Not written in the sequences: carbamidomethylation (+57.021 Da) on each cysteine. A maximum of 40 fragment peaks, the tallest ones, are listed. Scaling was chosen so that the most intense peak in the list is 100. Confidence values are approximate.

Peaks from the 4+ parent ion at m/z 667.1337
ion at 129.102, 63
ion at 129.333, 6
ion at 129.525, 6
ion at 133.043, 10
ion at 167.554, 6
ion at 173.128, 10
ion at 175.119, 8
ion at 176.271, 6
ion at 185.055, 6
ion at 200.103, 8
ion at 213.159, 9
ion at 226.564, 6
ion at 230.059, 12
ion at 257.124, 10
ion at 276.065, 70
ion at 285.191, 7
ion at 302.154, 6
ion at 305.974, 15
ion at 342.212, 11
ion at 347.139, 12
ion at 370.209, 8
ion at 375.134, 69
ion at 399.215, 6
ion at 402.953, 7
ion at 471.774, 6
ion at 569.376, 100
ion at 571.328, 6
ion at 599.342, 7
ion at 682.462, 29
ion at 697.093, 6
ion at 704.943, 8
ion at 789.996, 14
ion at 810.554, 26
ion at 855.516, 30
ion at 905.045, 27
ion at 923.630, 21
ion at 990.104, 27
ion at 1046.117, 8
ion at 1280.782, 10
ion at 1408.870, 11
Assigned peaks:
- 133.043: a1
- 175.119: y1
- 200.103: int(AQ)
- 213.159: int(VI)
- 257.124: int(AQG)
- 276.065: b2
- 285.191: y5++
- 302.154: int(VMA)
- 347.139: a3
- 370.209: int(IAQG)
- 375.134: b3
- 569.376: y5
- 682.462: y6
- 704.943: y12++
- 789.996: y14++
- 810.554: y7
- 855.516: y15++
- 905.045: y16++
- 923.630: y8
- 990.104: y18++
- 1280.782: y11
- 1408.870: y12
Proposed peptide: CDVIAQGIVMAVKDLEIKIPVVVR
Certainty: confident
Mods: only the fixed ones | Molecular formula: C119H209N31O33S2 | Matched intensity: 73% | Species: Homo sapiens | Observed mass: 2664.506 Da

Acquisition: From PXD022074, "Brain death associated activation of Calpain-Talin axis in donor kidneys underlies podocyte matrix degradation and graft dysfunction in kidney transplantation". The sample comes from Homo sapiens. Experimental condition: run type: fraction series; material: kidney cortex biopsy, pooled; fraction: gel slice 15. The digestion used trypsin. Instrument = Q Exactive HF.